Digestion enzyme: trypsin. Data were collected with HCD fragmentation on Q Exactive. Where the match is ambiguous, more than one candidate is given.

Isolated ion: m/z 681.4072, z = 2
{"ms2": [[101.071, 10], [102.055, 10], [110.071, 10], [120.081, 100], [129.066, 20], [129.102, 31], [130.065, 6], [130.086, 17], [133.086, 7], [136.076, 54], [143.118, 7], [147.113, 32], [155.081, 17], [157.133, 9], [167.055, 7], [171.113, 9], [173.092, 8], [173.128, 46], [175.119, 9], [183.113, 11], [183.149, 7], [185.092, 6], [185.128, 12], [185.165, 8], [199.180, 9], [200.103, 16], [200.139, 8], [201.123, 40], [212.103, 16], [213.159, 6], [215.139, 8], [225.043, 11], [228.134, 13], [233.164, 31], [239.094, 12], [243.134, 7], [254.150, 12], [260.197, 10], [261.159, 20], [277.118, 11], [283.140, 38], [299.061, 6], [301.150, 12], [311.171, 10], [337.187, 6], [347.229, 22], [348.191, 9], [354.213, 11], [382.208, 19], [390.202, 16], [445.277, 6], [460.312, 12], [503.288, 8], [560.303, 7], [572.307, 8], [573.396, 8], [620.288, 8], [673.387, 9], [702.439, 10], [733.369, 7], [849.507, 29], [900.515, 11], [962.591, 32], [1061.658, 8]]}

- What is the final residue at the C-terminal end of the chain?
  Lysine, i.e. K.

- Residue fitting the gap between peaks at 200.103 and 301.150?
  The observed gap, 101.047, agrees with the residue mass of threonine (T), 101.048.

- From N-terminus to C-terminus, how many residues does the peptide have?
  It contains 13 residues.

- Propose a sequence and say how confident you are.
  AGATVLFEILSLK [near certain, 99%]

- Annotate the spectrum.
  101.071 [a2]; 102.055 [imm. E]; 120.081 [imm. F]; 129.066 [b2]; 129.102 [y1-H2O]; 130.086 [y1-NH3]; 147.113 [y1]; 200.103 [b3]; 260.197 [y2]; 283.140 [b4-H2O]; 301.150 [b4]; 347.229 [y3]; 382.208 [b5-H2O]; 390.202 [LFE internal]; 460.312 [y4]; 503.288 [LFEI internal]; 573.396 [y5]; 702.439 [y6]; 849.507 [y7]; 962.591 [y8]; 1061.658 [y9]

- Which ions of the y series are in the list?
  y1, y2, y3, y4, y5, y6, y7, y8 and y9.

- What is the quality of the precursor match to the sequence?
  Calc. m/z 681.4056, error +2.4 ppm.

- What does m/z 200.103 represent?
  It is b3 at m/z 200.103: the first 3 residues (AGA), charge 1+.